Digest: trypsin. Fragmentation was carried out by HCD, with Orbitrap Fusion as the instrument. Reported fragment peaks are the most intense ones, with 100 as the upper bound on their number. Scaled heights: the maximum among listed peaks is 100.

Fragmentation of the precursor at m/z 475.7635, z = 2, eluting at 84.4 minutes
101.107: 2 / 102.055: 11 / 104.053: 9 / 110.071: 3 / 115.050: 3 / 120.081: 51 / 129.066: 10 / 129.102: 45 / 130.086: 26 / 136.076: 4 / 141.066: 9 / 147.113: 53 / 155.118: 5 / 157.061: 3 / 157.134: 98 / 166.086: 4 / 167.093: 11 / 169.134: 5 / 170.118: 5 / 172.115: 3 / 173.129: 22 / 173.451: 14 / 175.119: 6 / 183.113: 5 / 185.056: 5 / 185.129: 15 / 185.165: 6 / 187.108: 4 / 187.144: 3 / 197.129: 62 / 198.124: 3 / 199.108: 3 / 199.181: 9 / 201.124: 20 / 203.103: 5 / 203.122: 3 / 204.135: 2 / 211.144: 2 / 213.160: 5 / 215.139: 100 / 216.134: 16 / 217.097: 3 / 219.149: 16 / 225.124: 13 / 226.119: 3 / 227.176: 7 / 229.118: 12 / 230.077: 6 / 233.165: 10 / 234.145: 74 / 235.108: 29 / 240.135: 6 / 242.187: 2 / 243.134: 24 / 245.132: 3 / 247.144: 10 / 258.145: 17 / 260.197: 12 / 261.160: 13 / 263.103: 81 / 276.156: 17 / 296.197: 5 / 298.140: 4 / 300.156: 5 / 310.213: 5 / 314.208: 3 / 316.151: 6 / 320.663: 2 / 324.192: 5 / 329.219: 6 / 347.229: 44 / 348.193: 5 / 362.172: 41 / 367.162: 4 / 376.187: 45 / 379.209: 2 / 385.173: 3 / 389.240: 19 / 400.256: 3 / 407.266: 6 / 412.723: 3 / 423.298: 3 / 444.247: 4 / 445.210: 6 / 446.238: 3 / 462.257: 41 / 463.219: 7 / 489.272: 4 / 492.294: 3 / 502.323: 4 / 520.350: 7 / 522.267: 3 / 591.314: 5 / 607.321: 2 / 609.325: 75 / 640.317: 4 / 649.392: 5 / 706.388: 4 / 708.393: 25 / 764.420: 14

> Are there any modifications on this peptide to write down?
No reportable modification.

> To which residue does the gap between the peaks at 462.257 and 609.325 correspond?
The match is phenylalanine (F): gap 147.068, residue mass 147.068.

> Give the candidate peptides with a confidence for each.
ELVFDLSK 0.99

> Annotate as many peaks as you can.
- imm. K, 101.107
- a1, 102.055
- imm. F, 120.081
- y1-H2O, 129.102
- y1-NH3, 130.086
- y1, 147.113
- a2, 215.139
- y2-H2O, 216.134
- b2-H2O, 225.124
- y2, 234.145
- b2, 243.134
- int DLS-H2O, 298.140
- a3, 314.208
- int DLS, 316.151
- b3-H2O, 324.192
- y3-H2O, 329.219
- y3, 347.229
- int VFD, 362.172
- int FDL, 376.187
- y4-H2O, 444.247
- y4, 462.257
- int FDLS, 463.219
- b4, 489.272
- y5-H2O, 591.314
- y5, 609.325
- y6, 708.393
Likely also present: AIDFIIEK [z=2] - b2 185.129, y2 276.156, b3 300.156, y3 389.240, y4 502.323, y5 649.392, y6 764.420